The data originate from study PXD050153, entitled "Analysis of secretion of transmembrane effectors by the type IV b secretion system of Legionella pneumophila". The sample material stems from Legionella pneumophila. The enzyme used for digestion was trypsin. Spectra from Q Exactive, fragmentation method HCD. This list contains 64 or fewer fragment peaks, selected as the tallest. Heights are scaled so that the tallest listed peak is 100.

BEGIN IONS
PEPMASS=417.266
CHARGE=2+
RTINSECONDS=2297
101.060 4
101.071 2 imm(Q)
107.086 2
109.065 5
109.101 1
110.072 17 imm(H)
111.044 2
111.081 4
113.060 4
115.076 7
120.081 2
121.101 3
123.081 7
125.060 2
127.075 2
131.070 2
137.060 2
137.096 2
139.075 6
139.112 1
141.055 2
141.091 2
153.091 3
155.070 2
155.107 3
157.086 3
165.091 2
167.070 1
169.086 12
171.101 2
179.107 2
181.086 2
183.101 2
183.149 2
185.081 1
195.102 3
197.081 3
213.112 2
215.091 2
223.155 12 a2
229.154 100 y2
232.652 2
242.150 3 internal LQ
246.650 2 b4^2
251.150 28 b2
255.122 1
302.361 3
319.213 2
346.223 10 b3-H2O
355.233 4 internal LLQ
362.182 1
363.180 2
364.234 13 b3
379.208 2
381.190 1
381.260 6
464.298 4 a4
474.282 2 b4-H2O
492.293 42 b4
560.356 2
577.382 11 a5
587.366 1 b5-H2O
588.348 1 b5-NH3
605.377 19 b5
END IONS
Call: HLLQIPL
Match confidence: leaning